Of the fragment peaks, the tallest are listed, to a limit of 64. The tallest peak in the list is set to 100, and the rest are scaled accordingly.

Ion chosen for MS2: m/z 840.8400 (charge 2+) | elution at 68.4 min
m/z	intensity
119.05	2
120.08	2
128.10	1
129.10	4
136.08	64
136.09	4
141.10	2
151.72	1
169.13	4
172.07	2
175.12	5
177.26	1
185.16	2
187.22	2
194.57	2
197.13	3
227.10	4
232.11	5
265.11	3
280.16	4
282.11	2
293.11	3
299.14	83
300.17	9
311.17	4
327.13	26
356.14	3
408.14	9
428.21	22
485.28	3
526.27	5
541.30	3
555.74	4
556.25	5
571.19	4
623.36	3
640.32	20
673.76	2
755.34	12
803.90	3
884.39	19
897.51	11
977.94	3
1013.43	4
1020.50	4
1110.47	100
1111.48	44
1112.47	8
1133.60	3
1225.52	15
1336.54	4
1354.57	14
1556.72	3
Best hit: YYEDPEEDNFGFR
Confidence in the match: 0.99
PTMs: none
Formula: C76H97N17O27
Precursor error: -5.1 ppm
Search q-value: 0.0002
Interpreted peaks: 1110.47 (y9), 299.14 (a2), 136.08 (Imm-Y), 327.13 (b2), 640.32 (y5), 884.39 (y7), 1225.52 (y10), 1354.57 (y11), 755.34 (y6), 408.14 (internal YED), 175.12 (y1), 526.27 (y4), 555.74 (y9++), 1336.54 (y11-H2O), 571.19 (b4), 1013.43 (y8), 227.10 (internal PE), 293.11 (internal YE), 356.14 (internal PEE), 265.11 (internal YE-CO), 120.08 (Imm-F)

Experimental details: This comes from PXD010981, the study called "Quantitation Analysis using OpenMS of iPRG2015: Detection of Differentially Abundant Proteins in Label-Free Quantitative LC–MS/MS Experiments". The sample is from Saccharomyces cerevisiae. Recorded for this sample: strain: S288c (ATCC 204508); material: tryptic digest of whole cells with spiked-in protein digests; spike-in mixture: sample 1. Enzyme used for proteolysis: trypsin. Spectra were recorded on Q Exactive using HCD fragmentation.